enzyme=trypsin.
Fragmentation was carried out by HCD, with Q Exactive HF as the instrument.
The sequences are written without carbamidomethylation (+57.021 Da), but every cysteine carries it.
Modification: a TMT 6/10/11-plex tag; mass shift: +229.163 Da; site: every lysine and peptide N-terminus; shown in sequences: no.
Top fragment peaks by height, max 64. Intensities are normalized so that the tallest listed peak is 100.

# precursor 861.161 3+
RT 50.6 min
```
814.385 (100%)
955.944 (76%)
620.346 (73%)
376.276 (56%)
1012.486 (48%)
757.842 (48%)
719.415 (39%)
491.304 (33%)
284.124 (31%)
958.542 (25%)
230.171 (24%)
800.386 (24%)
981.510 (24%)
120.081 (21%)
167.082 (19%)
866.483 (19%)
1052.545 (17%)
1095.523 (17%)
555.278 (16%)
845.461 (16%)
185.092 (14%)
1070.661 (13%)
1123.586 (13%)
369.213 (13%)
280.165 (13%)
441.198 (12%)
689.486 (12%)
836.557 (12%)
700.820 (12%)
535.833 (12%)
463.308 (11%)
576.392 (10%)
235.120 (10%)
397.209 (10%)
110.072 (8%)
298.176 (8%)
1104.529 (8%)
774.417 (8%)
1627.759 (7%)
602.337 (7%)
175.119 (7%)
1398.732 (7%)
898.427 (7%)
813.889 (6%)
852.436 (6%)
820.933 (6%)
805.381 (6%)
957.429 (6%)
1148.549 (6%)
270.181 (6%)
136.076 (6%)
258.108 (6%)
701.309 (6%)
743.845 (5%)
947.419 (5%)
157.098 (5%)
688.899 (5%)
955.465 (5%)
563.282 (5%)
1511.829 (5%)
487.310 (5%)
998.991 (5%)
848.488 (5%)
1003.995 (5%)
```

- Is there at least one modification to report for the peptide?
  Negative.

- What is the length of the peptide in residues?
  Residue count: 20.

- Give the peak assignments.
  376.276 (y1 +K), 463.308 (y2 +S), 576.392 (y3 +I), 689.486 (y4 +I), 836.557 (y5 +F), 487.310 (y6^2+ +H), 1070.661 (y7 +P), 535.833 (y7^2+), 774.417 (b6), 845.461 (b7 +A), 958.542 (b8 +L), 1398.732 (b12), 1511.829 (b13 +L), 441.198 (PEVD internal), 110.072 (imm H), 120.081 (imm F), 230.171 (tag ion)

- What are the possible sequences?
  ASSGLEALPEVDLPHFIISK, probability 99%